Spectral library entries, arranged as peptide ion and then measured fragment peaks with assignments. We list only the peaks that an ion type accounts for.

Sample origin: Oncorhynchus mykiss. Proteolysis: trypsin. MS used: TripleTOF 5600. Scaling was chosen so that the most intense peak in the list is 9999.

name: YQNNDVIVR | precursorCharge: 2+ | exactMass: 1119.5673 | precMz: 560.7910
274.190 1154 y(2)
275.097 914 b(2)-NH3
292.132 2790 b(2)
387.271 1828 y(3)
470.258 685 y(8)-H2O^2
479.258 685 y(8)^2
486.335 1154 y(4)
601.362 799 y(5)
829.454 9999 y(7)
940.490 2311 y(8)-NH3
957.503 457 y(8)
Confidence: 0.99

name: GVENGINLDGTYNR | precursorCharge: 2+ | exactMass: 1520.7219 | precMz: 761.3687
440.172 1284 b(5)-NH3
452.222 3050 y(3)
535.269 4366 y(4)-H2O
610.293 5672 y(5)
707.311 880 y(6)-H2O
725.333 2590 y(6)
838.411 4325 y(7)
935.403 2189 y(8)-NH3
952.442 9999 y(8)
1122.552 3253 y(10)
1236.607 1780 y(11)
1347.616 856 b(13)
Confidence: 0.99

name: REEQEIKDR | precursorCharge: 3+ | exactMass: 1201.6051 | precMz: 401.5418
286.152 485 b(2)
290.146 668 y(2)
415.193 1008 b(3)
418.241 2143 y(3)
531.326 509 y(4)
543.252 1388 b(4)
642.352 428 y(5)-H2O
644.303 786 a(5)
655.271 451 b(5)-NH3
660.366 557 y(5)
672.294 2457 b(5)
785.378 401 b(6)
1202.611 9999 parent
Confidence: 0.99